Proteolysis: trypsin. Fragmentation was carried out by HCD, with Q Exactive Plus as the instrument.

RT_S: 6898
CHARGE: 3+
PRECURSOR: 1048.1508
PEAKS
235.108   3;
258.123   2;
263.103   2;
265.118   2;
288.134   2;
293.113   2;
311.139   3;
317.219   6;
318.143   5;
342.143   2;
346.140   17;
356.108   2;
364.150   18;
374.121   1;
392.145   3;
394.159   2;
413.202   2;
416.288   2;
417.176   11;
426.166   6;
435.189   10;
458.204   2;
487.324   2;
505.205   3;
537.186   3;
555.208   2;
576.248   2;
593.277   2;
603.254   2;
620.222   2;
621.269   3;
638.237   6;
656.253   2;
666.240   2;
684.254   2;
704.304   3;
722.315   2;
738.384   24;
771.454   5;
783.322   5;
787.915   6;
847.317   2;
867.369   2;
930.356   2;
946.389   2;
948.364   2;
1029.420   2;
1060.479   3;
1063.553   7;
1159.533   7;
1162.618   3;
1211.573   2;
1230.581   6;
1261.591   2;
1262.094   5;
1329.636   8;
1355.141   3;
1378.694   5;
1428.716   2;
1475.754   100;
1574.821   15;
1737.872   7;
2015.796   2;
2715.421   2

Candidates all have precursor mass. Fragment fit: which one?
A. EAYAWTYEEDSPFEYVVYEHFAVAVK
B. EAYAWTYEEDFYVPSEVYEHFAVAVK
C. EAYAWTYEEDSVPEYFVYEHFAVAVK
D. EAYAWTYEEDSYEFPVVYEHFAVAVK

Answer: B
Matching the b and y ions to the spectrum gives 11 for A, 17 for B, 11 for C and 11 for D.

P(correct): 99%
Ion assignments: 1475.754 y13, 738.384 y13^2, 364.150 b3, 346.140 b3-H2O, 1574.821 y14, 417.176 b4-H2O, 435.189 b4, 1737.872 y15, 1063.553 y9, 426.166 internal-DFY, 317.219 y3, 787.915 y14^2, 771.454 y7, 1378.694 y12, 1262.094 y21^2 M+1, 537.186 internal-YEED, 235.108 internal-AY, 621.269 b5, 392.145 internal-EDF, 704.304 b6-H2O, 311.139 internal-FY, 1162.618 y10, 603.254 b5-H2O, 258.123 internal-AW, 555.208 internal-EDFY, 394.159 internal-TYE, 487.324 y5, 288.134 internal-WT, 356.108 internal-EED-H2O, 1261.591 y21^2, 293.113 internal-YE, 263.103 internal-DF, 416.288 y4, 722.315 b6, 867.369 b7-H2O, 413.202 internal-VPSE, 265.118 internal-TY, 374.121 internal-EED